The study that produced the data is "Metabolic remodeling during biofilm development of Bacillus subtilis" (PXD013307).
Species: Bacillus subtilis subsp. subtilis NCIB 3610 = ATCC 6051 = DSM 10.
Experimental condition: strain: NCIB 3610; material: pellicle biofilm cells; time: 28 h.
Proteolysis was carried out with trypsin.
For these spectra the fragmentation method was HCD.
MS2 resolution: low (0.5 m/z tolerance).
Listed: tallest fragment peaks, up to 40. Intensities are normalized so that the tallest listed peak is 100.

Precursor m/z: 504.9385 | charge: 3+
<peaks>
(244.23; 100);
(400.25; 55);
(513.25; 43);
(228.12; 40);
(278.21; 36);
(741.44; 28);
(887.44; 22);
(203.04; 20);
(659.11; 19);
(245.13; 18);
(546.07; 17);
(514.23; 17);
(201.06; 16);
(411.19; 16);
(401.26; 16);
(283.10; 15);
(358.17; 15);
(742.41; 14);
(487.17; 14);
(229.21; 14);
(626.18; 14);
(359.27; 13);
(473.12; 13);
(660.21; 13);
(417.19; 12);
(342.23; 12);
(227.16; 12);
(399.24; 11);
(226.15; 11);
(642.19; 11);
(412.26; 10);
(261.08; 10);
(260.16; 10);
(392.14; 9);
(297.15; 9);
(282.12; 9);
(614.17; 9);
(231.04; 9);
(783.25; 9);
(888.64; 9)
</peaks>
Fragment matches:
y2-H2O	226.15
y2-NH3	227.16
y2	244.23
y4	400.25
y4 isotope	401.26
b3	417.19
y5	513.25
y5 isotope	514.23
b4	546.07
b5	659.11
y7	741.44
y7 isotope	742.41
b7	887.44
b7 isotope	888.64
Top candidate: WDDELLDILGVPK
Posterior probability: 99%
Modified residues: none | Elemental formula: C70H109N15O22 | Precursor error: +4.3 ppm | Matched intensity: 50% | Protein match: Glycerol kinase (glpK, P18157) | Neutral mass: 1511.794 Da | Residues the ladder does not order: W1-D3, G10-V11, P12-K13